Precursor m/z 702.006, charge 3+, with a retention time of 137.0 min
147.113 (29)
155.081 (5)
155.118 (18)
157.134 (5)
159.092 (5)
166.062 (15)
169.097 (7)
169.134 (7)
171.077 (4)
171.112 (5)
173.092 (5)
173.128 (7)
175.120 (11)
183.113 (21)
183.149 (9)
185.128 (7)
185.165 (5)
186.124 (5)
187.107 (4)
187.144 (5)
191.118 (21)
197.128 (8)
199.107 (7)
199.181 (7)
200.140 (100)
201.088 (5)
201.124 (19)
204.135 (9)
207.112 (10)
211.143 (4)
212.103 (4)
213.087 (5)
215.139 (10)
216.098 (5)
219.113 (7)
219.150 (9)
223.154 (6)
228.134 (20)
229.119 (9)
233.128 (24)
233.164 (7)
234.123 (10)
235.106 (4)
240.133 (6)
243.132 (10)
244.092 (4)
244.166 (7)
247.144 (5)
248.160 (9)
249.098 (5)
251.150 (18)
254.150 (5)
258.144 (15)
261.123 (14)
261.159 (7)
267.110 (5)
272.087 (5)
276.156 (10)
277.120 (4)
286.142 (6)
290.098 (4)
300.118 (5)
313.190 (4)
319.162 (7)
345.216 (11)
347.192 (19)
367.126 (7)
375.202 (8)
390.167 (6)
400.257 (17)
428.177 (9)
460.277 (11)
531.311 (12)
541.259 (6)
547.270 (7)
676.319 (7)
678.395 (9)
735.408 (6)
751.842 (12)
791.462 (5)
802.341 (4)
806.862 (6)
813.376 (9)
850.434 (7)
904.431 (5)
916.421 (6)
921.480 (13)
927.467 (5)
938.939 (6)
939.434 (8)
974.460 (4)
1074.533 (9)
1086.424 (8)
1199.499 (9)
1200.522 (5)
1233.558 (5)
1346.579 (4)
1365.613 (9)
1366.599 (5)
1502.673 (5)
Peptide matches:
1. NIFVQHNDDDDLFALAEK [near certain]
Chemical formula: C93H138N24O32; Intensity explained: 30%; Backbone bonds with an ion: 10 of 17; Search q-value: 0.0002; From protein: Set1/Ash2 histone methyltransferase complex subunit ash-2 (ash-2, G5EFZ3); Residues: 160-177; Species: Caenorhabditis elegans
Peak identities:
200.140  a2
147.113  y1
228.134  b2
347.192  y3
258.144  y2-H2O
531.311  y5
751.842  y13^2
460.277  y4
276.156  y2
1365.613  y12
375.202  b3
939.434  y16^2 M+1
806.862  y14-H2O^2
938.939  y16^2
791.462  y7
1502.673  y13
1233.558  y11-H2O

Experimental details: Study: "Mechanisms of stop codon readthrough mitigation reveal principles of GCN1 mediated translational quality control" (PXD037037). The study covers Caenorhabditis elegans and Homo sapiens. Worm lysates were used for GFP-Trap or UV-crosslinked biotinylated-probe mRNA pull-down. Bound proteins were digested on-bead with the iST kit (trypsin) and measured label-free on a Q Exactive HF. Peptides were generated by digestion with trypsin. Setup: Q Exactive HF, HCD.